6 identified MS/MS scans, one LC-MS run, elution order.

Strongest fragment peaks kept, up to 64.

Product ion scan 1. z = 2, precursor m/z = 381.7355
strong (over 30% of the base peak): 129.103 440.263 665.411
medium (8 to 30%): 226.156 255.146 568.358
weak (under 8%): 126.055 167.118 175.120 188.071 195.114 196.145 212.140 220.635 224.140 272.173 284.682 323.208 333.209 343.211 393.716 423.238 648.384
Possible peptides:
#1 PPKPAPR (near certain, 99%)
Identified fragments: {"175.120": "y1+ +R", "272.173": "y2+ +P", "343.211": "y3+ +A", "440.263": "y4+ +P", "220.635": "y4++", "568.358": "y5+ +K", "284.682": "y5++", "665.411": "y6+ +P", "333.209": "y6++", "195.114": "b2+ +PP", "323.208": "b3+ +K", "255.146": "y2-NH3+", "423.238": "y4-NH3+", "648.384": "y6-NH3+", "167.118": "a2+", "226.156": "internal PK"}

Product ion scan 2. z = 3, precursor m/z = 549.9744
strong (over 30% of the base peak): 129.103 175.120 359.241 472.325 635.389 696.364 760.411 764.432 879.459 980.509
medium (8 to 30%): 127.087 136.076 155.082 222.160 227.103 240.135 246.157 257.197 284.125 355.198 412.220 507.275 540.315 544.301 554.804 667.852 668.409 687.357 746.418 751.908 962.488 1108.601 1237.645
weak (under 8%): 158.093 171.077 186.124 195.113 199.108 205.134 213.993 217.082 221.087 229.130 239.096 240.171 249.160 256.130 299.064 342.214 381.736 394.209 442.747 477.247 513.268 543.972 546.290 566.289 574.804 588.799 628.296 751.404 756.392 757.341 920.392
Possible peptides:
#1 KKGPEKTDEYLLAR (near certain, 99%)
Source protein: Disabled homolog 2 (DAB2, P98082)
Position in protein: 29-42
Identified fragments: {"175.120": "y1+ +R", "246.157": "y2+ +A", "359.241": "y3+ +L", "472.325": "y4+ +L", "635.389": "y5+ +Y", "764.432": "y6+ +E", "879.459": "y7+ +D", "980.509": "y8+ +T", "1108.601": "y9+ +K", "554.804": "y9++", "1237.645": "y10+ +E", "667.852": "y11++ +P", "696.364": "y12++ +G", "760.411": "y13++ +K", "507.275": "y13+++", "257.197": "b2+ +KK", "129.103": "b2++", "540.315": "b5+ +GPE", "668.409": "b6+ +K", "442.747": "b8++ +TD", "588.799": "b10++ +EY", "158.093": "y1-NH3+", "229.130": "y2-NH3+", "342.214": "y3-NH3+", "746.418": "y6-H2O+", "962.488": "y8-H2O+", "546.290": "y9-NH3++", "687.357": "y12-H2O++", "751.404": "y13-H2O++", "240.171": "b2-NH3+", "543.972": "precursor-H2O+++", "544.301": "precursor-NH3+++", "127.087": "internal GP-CO", "155.082": "internal GP", "186.124": "internal KG", "199.108": "internal PE-CO", "217.082": "internal TD", "227.103": "internal PE", "284.125": "internal GPE", "355.198": "internal PEK", "412.220": "internal KGPE", "136.076": "immonium Y", "751.908": "y13-H2O++ iso1"}

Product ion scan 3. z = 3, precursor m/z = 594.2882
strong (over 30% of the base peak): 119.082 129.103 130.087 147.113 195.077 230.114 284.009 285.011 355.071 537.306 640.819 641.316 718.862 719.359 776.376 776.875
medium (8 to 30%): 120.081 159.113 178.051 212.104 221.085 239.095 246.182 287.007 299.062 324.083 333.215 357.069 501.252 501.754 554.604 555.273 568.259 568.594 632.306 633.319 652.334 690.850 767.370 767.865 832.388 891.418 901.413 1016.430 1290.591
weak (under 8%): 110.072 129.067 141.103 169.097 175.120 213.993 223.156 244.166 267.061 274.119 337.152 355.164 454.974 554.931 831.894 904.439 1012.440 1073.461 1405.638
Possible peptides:
#1 TQNGVSEREQN[Deamidated]GFSVK (near certain, 98%)
Source protein: Disabled homolog 2 (DAB2, P98082)
Position in protein: 377-392
Identified fragments: {"147.113": "y1+ +K", "246.182": "y2+ +V", "333.215": "y3+ +S", "537.306": "y5+ +GF", "652.334": "y6+ +N[Deamidated]", "641.316": "y11++", "690.850": "y12++ +V", "719.359": "y13++ +G", "776.376": "y14++ +N", "230.114": "b2+ +TQ", "129.103": "y1-H2O+", "130.087": "y1-NH3+", "891.418": "y8-H2O+", "632.306": "y11-H2O++", "767.370": "y14-H2O++", "767.865": "y14-NH3++", "831.894": "y15-NH3++", "212.104": "b2-H2O+", "120.081": "immonium F", "776.875": "y14++ iso1"}

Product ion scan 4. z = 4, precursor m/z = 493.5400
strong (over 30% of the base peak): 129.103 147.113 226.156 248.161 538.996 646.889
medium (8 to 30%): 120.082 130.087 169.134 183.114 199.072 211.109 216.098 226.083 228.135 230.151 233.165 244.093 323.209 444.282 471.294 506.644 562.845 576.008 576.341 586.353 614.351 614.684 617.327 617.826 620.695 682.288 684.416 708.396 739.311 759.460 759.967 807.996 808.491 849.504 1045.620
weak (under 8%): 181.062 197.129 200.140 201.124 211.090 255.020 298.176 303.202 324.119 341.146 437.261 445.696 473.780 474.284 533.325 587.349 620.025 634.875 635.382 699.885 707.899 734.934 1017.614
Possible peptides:
#1 INEPPKPAPRQVSLPVTK (near certain, 99%)
Source protein: Disabled homolog 2 (DAB2, P98082)
Position in protein: 711-728
Identified fragments: {"147.113": "y1+ +K", "248.161": "y2+ +T", "444.282": "y4+ +PV", "562.845": "y10++", "646.889": "y12++ +PA", "759.460": "y14++ +PK", "506.644": "y14+++", "807.996": "y15++ +P", "538.996": "y15+++", "620.025": "y17+++ +NE", "228.135": "b2+ +IN", "707.899": "b13++", "129.103": "y1-H2O+", "130.087": "y1-NH3+", "230.151": "y2-H2O+", "211.109": "b2-NH3+", "200.140": "a2+", "169.134": "internal PV-CO", "183.114": "internal SL-H2O", "197.129": "internal PV", "201.124": "internal SL", "216.098": "internal NE-CO", "226.083": "internal NE-H2O", "226.156": "internal PK", "244.093": "internal NE", "298.176": "internal SLP", "323.209": "internal PPK", "341.146": "internal NEP", "708.396": "b13++ iso1", "759.967": "y14++ iso1", "808.491": "y15++ iso1"}

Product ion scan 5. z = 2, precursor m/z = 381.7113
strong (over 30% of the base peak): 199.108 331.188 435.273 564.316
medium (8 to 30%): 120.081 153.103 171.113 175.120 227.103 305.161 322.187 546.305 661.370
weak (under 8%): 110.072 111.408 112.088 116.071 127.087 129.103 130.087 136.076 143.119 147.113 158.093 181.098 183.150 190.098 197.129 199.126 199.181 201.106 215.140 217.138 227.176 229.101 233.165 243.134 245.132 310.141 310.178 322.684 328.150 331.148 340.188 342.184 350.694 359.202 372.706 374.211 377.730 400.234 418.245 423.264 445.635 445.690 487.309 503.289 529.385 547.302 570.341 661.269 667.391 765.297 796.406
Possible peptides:
#1 TPEIFR (near certain, 99%)
Identified fragments: {"175.120": "y1+ +R", "322.187": "y2+ +F", "435.273": "y3+ +I", "564.316": "y4+ +E", "661.370": "y5+ +P", "331.188": "y5++", "199.108": "b2+ +TP", "328.150": "b3+ +E", "158.093": "y1-NH3+", "305.161": "y2-NH3+", "418.245": "y3-NH3+", "546.305": "y4-H2O+", "181.098": "b2-H2O+", "310.141": "b3-H2O+", "171.113": "a2+", "372.706": "precursor-H2O++", "215.140": "internal EI-CO", "227.103": "internal PE", "243.134": "internal EI", "340.188": "internal PEI", "112.088": "immonium R-NH3", "120.081": "immonium F"}

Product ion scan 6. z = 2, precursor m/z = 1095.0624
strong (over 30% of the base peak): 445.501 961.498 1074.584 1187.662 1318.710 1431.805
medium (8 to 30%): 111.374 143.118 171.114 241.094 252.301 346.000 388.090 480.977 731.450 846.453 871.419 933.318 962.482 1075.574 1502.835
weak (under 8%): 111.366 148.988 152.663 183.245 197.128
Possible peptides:
#1 AVENGSEALMILDDQTNKLK (very likely, 90%)
Source protein: Disabled homolog 2 (DAB2, P98082)
Position in protein: 188-207
Identified fragments: {"731.450": "y6+", "846.453": "y7+ +D", "961.498": "y8+ +D", "1074.584": "y9+ +L", "1187.662": "y10+ +I", "1318.710": "y11+ +M", "1431.805": "y12+ +L", "1502.835": "y13+ +A", "171.114": "b2+ +AV", "871.419": "b9+", "143.118": "a2+"}

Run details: Origin (species): Homo sapiens. Enzyme used for proteolysis: trypsin. MS/MS fragmentation: HCD.